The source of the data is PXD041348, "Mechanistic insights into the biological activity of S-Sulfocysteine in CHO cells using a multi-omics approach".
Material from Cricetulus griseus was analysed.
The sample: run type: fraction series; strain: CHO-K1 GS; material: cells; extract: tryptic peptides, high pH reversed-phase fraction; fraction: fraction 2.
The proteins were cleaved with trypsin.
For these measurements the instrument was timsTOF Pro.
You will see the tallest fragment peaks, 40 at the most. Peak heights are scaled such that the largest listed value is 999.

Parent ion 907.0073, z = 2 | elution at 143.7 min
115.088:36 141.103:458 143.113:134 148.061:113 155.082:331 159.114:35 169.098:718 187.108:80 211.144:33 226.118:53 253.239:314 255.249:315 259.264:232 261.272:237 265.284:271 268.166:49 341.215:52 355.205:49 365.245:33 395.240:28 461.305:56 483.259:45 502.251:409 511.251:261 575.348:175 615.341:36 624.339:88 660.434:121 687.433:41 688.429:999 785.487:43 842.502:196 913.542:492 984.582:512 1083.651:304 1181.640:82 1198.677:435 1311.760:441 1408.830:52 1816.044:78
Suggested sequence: (+304.21)-GVNLPGAAVDLPAVSE
Posterior probability: 0.99
Not ruled out: none close
PTMs: a TMTpro tag on the N-terminus | Elemental formula: C74[13C]7H134N18[15N]2O26 | Monoisotopic mass: 1811.9954 Da | Precursor mass error: +2.6 ppm | Matched intensity: 76% | Backbone bonds with an ion: 11 of 15 | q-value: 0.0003 | Measured neutral mass: 1812.000 Da
Ion assignments: 148.061 = y1; 502.251 = y5; 615.341 = y6; 461.305 = b2; 575.348 = b3; 688.429 = b4; 785.487 = b5; 842.502 = b6; 913.542 = b7; 984.582 = b8; 1083.651 = b9; 1198.677 = b10; 1311.760 = b11; 1181.640 = b10-NH3; 660.434 = a4; 141.103 = int(PA-CO); 155.082 = int(PG); 159.114 = int(VS-CO); 169.098 = int(PA); 187.108 = int(VS); 211.144 = int(LP); 226.118 = int(PGA); 268.166 = int(LPG); 511.251 = int(PGAAVD)